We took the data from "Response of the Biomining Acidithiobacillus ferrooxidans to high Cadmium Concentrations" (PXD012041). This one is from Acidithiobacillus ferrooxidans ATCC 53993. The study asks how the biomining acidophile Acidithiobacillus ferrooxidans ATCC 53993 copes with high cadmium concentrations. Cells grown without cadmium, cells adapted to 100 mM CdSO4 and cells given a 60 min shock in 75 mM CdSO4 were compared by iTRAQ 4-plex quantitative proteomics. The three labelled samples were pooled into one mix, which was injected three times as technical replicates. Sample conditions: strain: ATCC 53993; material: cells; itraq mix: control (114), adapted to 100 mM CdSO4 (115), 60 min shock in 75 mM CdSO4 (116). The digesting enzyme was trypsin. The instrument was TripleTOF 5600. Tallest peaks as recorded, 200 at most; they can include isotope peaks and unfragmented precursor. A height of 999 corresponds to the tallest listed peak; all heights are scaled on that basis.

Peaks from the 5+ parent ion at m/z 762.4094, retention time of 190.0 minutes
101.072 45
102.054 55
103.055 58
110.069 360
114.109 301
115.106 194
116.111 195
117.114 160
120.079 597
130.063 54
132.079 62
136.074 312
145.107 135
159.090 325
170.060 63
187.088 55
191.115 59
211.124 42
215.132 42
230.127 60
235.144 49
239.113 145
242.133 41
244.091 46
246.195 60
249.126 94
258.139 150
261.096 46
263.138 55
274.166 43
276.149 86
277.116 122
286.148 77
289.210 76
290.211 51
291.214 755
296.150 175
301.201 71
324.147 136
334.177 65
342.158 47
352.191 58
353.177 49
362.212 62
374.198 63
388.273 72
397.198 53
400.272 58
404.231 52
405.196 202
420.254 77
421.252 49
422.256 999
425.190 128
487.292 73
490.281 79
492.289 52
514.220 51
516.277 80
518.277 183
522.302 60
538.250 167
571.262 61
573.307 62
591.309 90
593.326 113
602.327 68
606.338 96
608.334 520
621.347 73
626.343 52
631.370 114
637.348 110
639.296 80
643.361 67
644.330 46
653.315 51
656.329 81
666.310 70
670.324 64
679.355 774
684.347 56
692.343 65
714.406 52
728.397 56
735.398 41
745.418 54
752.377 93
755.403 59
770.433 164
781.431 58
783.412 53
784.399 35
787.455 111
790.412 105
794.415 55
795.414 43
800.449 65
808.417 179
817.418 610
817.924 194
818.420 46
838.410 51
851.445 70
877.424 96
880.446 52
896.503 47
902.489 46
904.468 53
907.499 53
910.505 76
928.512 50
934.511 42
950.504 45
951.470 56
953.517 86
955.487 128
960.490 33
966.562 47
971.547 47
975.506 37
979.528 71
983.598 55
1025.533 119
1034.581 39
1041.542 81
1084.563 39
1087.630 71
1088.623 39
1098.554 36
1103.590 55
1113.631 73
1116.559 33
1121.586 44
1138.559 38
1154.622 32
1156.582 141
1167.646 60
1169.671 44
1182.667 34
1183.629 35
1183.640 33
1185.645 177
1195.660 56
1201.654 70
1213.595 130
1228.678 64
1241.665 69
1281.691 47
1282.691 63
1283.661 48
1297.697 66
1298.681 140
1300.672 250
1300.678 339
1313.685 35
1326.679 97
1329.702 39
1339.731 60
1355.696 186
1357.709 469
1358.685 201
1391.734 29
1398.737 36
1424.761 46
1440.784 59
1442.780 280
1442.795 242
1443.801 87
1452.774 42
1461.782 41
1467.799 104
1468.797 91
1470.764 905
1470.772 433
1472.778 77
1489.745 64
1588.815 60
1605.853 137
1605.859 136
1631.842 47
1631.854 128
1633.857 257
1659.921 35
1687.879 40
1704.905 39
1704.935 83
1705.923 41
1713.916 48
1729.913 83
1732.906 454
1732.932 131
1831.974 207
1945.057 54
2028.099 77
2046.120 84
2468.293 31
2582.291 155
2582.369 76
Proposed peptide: [iTRAQ4plex]-MEILRPVSDDGLYVVLTHWVDQAAFEAWMK[iTRAQ4plex]
P(correct): 0.90
Modified residues: an iTRAQ 4-plex tag on the N-terminus and an iTRAQ 4-plex tag on K30 | Theoretical neutral mass: 3806.9408 Da | Species: Acidithiobacillus ferrooxidans | Precursor neutral mass: 3807.011 Da | Order taken from the database: P6-V7, S8-D9, D21-Q22, E26-A27
Fragment ions: 422.256 y_2; 679.355 b_11²⁺; 291.214 y_1; 817.418 b_13²⁺; 120.079 imm. F; 608.334 y_3; 1357.709 b_11; 1732.906 b_14; 1470.772 b_12; 110.069 imm. H; 159.090 imm. W; 136.074 imm. Y; 114.109 reporter ion; 1442.780 a_12; 1633.857 b_13; 1300.672 b_10; 1831.974 b_15; 405.196 b_2; 116.111 reporter ion; 115.106 reporter ion; 817.924 b_13²⁺ iso1; 518.277 b_3; 808.417 y_5; 1185.645 b_9; 296.150 internal HW-CO; 770.433 b_5-NH3; 117.114 reporter ion; 239.113 internal TH; 1605.853 a_13; 324.147 internal HW; 955.487 y_6; 631.370 b_4; 593.326 b_9²⁺; 787.455 b_5; 790.412 b_19³⁺; 591.309 y_3-NH3; 276.149 b_1; 2046.120 b_17; 490.281 a_3; 2028.099 b_17-H2O; 334.177 internal GLY; 1167.646 b_9-H2O; 728.397 b_18³⁺; 263.138 internal YV; 983.598 b_7; 102.054 imm. E; 1945.057 b_16; 907.499 b_15-H2O²⁺; 904.468 b_22³⁺; 492.289 b_7²⁺; 235.144 internal YV-CO; 1283.661 b_10-NH3; 966.562 b_7-NH3; 244.091 internal DQ; 818.420 b_13²⁺ iso2; 101.072 imm. Q; 1452.774 b_12-H2O; 1704.905 a_14; 1329.702 a_11; 2468.293 b_20; 1391.734 b_23²⁺